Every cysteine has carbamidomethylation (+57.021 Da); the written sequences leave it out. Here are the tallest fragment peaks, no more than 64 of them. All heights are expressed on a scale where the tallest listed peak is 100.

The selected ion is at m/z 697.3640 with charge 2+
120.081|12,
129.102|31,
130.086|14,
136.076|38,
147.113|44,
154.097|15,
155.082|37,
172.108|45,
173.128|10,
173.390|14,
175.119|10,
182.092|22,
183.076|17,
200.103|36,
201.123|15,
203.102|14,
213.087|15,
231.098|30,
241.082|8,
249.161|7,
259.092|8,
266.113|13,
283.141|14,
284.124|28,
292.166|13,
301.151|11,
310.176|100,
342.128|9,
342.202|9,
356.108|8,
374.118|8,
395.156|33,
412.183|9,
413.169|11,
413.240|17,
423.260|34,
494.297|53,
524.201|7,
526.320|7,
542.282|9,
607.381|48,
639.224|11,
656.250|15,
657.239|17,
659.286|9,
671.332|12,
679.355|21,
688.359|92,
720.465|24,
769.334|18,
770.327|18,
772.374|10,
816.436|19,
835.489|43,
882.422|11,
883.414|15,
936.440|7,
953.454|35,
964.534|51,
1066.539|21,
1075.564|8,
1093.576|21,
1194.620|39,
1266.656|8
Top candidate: QATEEDILAIYK
Confidence: confident, 99%
Calculated monoisotopic mass: 1392.7137 Da
Error: -0.2 ppm
Share of listed intensity explained: 78%
Bond coverage: 10 of 11
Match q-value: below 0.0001
Order not fixed by the main ion series: Q1-A2
Fragment annotation:
310.176 y2
688.359 precursor-18^2
494.297 y4
964.534 y8
607.381 y5
172.108 a2
147.113 y1
835.489 y7
1194.620 y10
136.076 Imm-Y
200.103 b2
953.454 b9-18
423.260 y3
129.102 y1-18
231.098 internal TE
284.124 b3-17
720.465 y6
182.092 b2-18
1093.576 y9
1066.539 b10-18
770.327 b7-17
769.334 b7-18
413.240 internal DILA
183.076 b2-17
657.239 b6-17
656.250 b6-18
213.087 internal TE-18
203.102 internal TE-28
130.086 y1-17
283.141 b3-18
292.166 y2-18
413.169 b4-17
882.422 b8-18
301.151 b3
412.183 b4-18
342.202 internal DIL
1075.564 y9-18
241.082 internal EE-18
259.092 internal EE
374.118 internal EED
356.108 internal EED-18

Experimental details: Label-free metaproteomics of stool microbes from healthy volunteers and ulcerative colitis patients, run in parallel with 16S rRNA sequencing, to find proteins differing between the groups. A subset of samples was also enriched with a biotinylated fluorophosphonate probe to profile active serine hydrolases. Recorded for this sample: organism: human gut microbiota; material: fecal microbes (stool). Proteolysis was carried out with trypsin. Instrument = Orbitrap Fusion; fragmentation = HCD.